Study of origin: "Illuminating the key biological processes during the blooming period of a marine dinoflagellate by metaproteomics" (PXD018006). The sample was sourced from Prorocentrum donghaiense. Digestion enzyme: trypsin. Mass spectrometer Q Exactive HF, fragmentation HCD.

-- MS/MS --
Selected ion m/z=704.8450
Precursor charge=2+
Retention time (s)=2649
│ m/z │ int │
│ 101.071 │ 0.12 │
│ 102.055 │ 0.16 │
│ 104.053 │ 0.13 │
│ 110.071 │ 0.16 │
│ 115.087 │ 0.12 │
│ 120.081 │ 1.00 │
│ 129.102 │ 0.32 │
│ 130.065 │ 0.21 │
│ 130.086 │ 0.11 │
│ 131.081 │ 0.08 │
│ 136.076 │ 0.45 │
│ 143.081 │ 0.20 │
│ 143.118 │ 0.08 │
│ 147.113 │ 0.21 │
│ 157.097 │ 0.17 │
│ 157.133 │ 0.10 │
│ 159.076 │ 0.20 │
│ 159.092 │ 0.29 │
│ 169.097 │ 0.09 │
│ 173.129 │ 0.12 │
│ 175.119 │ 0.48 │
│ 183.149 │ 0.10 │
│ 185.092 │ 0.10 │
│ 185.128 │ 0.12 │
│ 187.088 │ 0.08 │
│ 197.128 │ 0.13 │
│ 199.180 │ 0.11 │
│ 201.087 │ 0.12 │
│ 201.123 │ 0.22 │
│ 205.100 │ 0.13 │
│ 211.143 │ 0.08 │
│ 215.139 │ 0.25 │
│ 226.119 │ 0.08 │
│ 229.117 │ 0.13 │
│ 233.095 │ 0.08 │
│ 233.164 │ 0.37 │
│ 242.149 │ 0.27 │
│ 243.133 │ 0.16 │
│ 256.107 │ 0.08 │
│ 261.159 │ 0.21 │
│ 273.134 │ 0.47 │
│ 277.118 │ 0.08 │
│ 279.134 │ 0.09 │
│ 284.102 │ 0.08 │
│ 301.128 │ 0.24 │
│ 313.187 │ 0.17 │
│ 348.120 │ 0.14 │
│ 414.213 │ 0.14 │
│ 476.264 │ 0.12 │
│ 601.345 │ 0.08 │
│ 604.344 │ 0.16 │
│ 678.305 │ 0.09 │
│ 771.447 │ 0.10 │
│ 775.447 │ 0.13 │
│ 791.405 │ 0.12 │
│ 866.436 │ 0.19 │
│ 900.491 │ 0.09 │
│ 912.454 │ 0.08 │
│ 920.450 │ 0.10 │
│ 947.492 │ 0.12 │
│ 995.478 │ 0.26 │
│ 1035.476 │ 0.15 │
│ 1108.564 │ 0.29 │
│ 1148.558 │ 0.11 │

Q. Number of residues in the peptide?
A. Its length is 11 residues.

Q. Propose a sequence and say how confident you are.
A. NWLEFDQTLSR
Probability: 0.99

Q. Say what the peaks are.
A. 101.07 -> imm(Q) | 102.06 -> imm(E) | 120.08 -> imm(F) | 159.09 -> imm(W) | 175.12 -> y1 | 273.13 -> a2 | 284.10 -> b2-NH3 | 301.13 -> b2 | 414.21 -> b3 | 604.34 -> y5 | 866.44 -> y7 | 995.48 -> y8 | 1108.56 -> y9

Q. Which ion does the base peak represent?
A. That's imm(F) at m/z 120.081, in other words the immonium ion of phenylalanine.